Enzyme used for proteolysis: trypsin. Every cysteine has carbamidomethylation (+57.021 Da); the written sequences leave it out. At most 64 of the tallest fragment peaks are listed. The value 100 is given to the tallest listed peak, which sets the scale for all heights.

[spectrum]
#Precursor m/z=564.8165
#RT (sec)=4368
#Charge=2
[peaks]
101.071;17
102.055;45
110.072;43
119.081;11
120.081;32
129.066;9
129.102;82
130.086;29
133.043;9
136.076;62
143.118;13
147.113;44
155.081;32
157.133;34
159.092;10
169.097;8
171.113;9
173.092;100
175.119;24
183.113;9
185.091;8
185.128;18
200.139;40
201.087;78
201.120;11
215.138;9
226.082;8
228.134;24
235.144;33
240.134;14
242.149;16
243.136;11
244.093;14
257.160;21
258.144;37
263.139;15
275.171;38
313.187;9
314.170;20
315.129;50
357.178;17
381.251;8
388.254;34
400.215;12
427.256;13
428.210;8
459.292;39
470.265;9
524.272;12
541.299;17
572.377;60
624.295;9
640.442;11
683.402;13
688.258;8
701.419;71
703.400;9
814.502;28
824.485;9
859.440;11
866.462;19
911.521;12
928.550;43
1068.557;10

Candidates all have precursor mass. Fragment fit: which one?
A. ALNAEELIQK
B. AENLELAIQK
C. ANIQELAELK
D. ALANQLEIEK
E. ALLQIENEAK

It's B: AENLELAIQK. Ion matches (b and y): 4 for A, 11 for B, 1 for C, 2 for D and 2 for E.

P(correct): 99%
Explained peaks: Imm-Q at 101.071, Imm-E at 102.055, y1-H2O at 129.102, y1-NH3 at 130.086, y1 at 147.113, LA-CO internal at 157.133, a2 at 173.092, LA internal at 185.128, NL-CO internal at 200.139, b2 at 201.087, EN-H2O internal at 226.082, NL internal at 228.134, IQ internal at 242.149, EN internal at 244.093, y2-H2O at 257.160, y2-NH3 at 258.144, y2 at 275.171, AIQ internal at 313.187, ELA internal at 314.170, b3 at 315.129, ENL internal at 357.178, y3 at 388.254, LELA internal at 427.256, b4 at 428.210, y4 at 459.292, y5 at 572.377, y6-H2O at 683.402, y6 at 701.419, y7 at 814.502, y8-NH3 at 911.521, y8 at 928.550